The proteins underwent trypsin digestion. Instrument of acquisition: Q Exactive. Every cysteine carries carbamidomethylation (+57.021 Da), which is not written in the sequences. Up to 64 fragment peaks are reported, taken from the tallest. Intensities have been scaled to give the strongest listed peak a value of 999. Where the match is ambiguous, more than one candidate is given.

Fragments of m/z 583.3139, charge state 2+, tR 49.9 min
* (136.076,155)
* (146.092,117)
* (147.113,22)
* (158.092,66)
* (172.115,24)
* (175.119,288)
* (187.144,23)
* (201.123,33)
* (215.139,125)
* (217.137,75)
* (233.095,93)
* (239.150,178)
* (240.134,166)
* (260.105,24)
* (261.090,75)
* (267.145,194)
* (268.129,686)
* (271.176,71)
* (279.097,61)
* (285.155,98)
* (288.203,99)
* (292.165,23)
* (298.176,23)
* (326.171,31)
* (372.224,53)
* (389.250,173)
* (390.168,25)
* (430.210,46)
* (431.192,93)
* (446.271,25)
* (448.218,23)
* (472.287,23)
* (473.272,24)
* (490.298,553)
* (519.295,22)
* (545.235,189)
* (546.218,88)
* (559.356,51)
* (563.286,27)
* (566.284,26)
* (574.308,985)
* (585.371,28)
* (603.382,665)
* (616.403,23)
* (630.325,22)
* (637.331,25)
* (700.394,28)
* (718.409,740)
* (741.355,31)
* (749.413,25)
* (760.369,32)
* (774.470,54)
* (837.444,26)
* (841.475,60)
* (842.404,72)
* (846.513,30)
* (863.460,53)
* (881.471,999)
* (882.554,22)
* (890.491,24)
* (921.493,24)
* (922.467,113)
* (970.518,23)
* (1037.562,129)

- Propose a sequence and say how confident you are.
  {"QK[Formyl]YDITTLR": 0.90}

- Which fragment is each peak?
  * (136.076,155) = imm(Y)
* (146.092,117) = ?
* (147.113,22) = ?
* (158.092,66) = y1-NH3
* (172.115,24) = ?
* (175.119,288) = y1
* (187.144,23) = int. IT-CO
* (201.123,33) = ?
* (215.139,125) = int. IT
* (217.137,75) = ?
* (233.095,93) = ?
* (239.150,178) = ?
* (240.134,166) = ?
* (260.105,24) = ?
* (261.090,75) = ?
* (267.145,194) = b2-H2O
* (268.129,686) = b2-NH3
* (271.176,71) = y2-NH3
* (279.097,61) = int. YD
* (285.155,98) = b2
* (288.203,99) = y2
* (292.165,23) = ?
* (298.176,23) = ?
* (326.171,31) = ?
* (372.224,53) = y3-NH3
* (389.250,173) = y3
* (390.168,25) = ?
* (430.210,46) = b3-H2O
* (431.192,93) = b3-NH3
* (446.271,25) = ?
* (448.218,23) = b3
* (472.287,23) = y4-H2O
* (473.272,24) = y4-NH3
* (490.298,553) = y4
* (519.295,22) = ?
* (545.235,189) = b4-H2O
* (546.218,88) = b4-NH3
* (559.356,51) = ?
* (563.286,27) = ?
* (566.284,26) = ?
* (574.308,985) = p-H2O++
* (585.371,28) = y5-H2O
* (603.382,665) = y5
* (616.403,23) = ?
* (630.325,22) = ?
* (637.331,25) = ?
* (700.394,28) = y6-H2O
* (718.409,740) = y6
* (741.355,31) = ?
* (749.413,25) = ?
* (760.369,32) = ?
* (774.470,54) = ?
* (837.444,26) = ?
* (841.475,60) = ?
* (842.404,72) = ?
* (846.513,30) = ?
* (863.460,53) = y7-H2O
* (881.471,999) = y7
* (882.554,22) = ?
* (890.491,24) = ?
* (921.493,24) = ?
* (922.467,113) = ?
* (970.518,23) = ?
* (1037.562,129) = y8

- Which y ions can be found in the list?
  y1, y2, y3, y4, y5, y6, y7 and y8.

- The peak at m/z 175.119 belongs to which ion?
  For m/z 175.119, the assignment is y1: the last residue (R), charge 1+.

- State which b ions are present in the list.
  b2 and b3.

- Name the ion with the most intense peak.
  The ion y7 gives the peak at m/z 881.471; it corresponds to the last 7 residues (YDITTLR), charge 1+.